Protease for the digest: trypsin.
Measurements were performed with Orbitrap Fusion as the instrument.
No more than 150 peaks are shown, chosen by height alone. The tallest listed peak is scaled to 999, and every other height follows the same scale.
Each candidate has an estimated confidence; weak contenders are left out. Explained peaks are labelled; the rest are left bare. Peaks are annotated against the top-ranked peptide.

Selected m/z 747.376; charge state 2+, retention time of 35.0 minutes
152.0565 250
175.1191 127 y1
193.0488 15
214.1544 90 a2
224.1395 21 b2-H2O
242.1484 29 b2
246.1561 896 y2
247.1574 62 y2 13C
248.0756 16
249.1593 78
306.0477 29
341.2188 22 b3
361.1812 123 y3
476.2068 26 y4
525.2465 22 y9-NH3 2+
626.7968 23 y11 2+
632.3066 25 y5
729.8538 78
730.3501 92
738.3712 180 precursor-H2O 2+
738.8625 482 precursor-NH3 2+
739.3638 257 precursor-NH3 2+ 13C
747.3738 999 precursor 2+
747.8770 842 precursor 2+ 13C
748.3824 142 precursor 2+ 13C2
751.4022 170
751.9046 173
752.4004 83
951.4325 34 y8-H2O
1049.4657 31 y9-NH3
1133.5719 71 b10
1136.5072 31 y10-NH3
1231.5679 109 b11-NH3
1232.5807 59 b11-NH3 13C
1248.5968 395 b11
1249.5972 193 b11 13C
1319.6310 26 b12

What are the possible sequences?
QLVSPAHERDDAR [secure]